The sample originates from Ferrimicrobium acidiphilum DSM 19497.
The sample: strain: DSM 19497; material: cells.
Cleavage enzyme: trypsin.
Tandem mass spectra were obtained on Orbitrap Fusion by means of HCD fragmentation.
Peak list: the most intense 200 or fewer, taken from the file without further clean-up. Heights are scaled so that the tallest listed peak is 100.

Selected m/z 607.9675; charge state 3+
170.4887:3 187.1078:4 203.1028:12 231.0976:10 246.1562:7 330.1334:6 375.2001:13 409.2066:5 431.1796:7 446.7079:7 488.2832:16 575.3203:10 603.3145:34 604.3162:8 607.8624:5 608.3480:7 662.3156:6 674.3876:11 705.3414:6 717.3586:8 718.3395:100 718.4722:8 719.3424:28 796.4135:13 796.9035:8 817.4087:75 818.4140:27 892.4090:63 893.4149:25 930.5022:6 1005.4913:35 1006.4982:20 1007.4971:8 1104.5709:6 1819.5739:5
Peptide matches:
* TEEAKFN(+0.98)AIVDDIEAR (90%)
Formula: C78H124N20O30; Error: +0.8 ppm; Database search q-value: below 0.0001; Source protein: Protein translocase subunit SecA (secA, A0A0D8FVV7); Species: Ferrimicrobium acidiphilum; Measured neutral mass: 1820.881 Da
Explained peaks: y2 = 246.1562 | y3 = 375.2001 | y4 = 488.2832 | y5 = 603.3145 | y6 = 718.3395 | y7 = 817.4087 | y7++ = 409.2066 | y8 = 930.5022 | y14++ = 796.4135 | b2 = 231.0976 | b4 = 431.1796 | b8 = 892.4090 | b8++ = 446.7079 | b9 = 1005.4913 | b10 = 1104.5709 | a2 = 203.1028 | int. EEA = 330.1334 | y5 13C = 604.3162 | y6 13C = 719.3424 | y7 13C = 818.4140 | b8 13C = 893.4149 | b9 13C = 1006.4982 | b9 13C2 = 1007.4971